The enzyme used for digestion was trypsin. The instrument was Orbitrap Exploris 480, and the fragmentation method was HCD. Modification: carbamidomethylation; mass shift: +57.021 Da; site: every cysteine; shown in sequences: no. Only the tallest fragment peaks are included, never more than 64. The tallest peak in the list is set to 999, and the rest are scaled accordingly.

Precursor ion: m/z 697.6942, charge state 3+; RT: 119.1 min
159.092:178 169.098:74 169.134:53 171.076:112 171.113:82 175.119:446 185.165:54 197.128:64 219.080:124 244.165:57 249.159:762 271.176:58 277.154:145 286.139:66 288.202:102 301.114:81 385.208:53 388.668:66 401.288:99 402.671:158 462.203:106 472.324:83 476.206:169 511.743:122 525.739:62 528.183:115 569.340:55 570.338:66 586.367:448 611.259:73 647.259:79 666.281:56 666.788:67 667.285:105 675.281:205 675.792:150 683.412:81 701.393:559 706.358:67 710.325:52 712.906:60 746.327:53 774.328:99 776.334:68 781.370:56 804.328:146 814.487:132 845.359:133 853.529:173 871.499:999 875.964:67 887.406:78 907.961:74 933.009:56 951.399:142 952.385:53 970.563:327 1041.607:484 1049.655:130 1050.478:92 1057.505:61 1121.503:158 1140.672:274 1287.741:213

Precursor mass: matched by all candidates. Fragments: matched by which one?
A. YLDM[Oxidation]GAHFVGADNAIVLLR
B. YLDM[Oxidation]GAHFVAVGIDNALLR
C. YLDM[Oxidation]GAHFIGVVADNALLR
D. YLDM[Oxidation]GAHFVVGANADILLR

Select B (YLDM[Oxidation]GAHFVAVGIDNALLR). Matched b and y ions: 16 for A, 23 for B, 19 for C and 17 for D.

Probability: 0.99
Explained peaks: 171.113 is internal VA | 175.119 is y1 | 249.159 is a2 | 271.176 is y2-NH3 | 277.154 is b2 | 286.139 is internal GID | 288.202 is y2 | 301.114 is internal DNA | 385.208 is internal VGID | 401.288 is y3 | 402.671 is b7++ | 472.324 is y4 | 476.206 is b8++ | 525.739 is b9++ | 569.340 is y5-NH3 | 586.367 is y5 | 667.285 is b6 | 701.393 is y6 | 712.906 is y13++ | 776.334 is a7 | 804.328 is b7 | 814.487 is y7 | 871.499 is y8 | 875.964 is y17-CH4SO++ | 887.406 is b8-CH4SO | 907.961 is y17++ | 951.399 is b8 | 970.563 is y9 | 1041.607 is y10 | 1050.478 is b9 | 1057.505 is b10-CH4SO | 1121.503 is b10 | 1140.672 is y11 | 1287.741 is y12